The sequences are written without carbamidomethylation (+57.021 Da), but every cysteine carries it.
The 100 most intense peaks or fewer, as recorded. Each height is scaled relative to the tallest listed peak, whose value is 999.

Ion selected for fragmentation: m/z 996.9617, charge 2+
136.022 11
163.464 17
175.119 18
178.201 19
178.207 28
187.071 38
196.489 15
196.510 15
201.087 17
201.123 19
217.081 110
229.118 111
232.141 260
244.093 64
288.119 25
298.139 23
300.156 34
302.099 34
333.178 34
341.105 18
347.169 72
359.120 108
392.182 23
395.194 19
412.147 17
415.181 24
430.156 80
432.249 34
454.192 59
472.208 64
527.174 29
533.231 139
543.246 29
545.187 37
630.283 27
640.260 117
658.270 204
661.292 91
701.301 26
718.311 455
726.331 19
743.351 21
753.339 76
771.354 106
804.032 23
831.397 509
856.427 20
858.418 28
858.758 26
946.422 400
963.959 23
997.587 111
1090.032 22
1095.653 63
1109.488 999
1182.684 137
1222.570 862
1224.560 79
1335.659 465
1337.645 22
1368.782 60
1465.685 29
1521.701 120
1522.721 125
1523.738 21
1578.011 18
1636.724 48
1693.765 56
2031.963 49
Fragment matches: [(175.119, "y1 +R"), (232.141, "y2 +G"), (347.169, "y3 +D"), (533.231, "y5 +GE"), (661.292, "y6 +Q"), (718.311, "y7 +G"), (831.397, "y8 +I"), (946.422, "y9 +D"), (1109.488, "y10 +Y"), (1222.570, "y11 +I"), (1335.659, "y12 +I"), (1693.765, "y16"), (229.118, "b2 +LD"), (300.156, "b3 +A"), (472.208, "b5 +GN[Deamidated]"), (658.270, "b7 +GE"), (771.354, "b8 +I"), (454.192, "b5-H2O"), (640.260, "b7-H2O"), (753.339, "b8-H2O"), (201.123, "a2"), (187.071, "int(DA)"), (244.093, "int(DAG)"), (302.099, "int(N[Deamidated]GE)"), (359.120, "int(DAGN[Deamidated])"), (392.182, "int(IYD)"), (415.181, "int(N[Deamidated]GEI)"), (430.156, "int(QGED)")]
Best match: LDAGN[Deamidated]GEIIYDIGQGEDGR (0.95)
Modified residues: deamidation on N5 | Calculated monoisotopic mass: 1991.9072 Da | Intensity explained: 77% | Bond coverage: 14 of 18 | Protein match: GTP-binding protein 1 (LOC113504522, A0A7E5WPH0) | Location: 55-73 | Neutral mass: 1991.909 Da | Stretches of unproven order: L1-D2, G4-N5, G6-E7, G15-E16

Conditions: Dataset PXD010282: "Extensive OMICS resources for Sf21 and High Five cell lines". Species listed for the study: Spodoptera frugiperda and Trichoplusia ni. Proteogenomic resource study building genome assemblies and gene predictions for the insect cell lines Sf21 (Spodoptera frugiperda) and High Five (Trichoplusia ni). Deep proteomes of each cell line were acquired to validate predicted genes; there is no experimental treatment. Sample details: strain: High Five; material: cells; extract: tryptic peptides, high pH reversed-phase prefractionated; method: MaxQuant Andromeda peak list, HCD FTMS. Digestion: trypsin. Charge deconvolution was applied to those fragments whose charge was readable.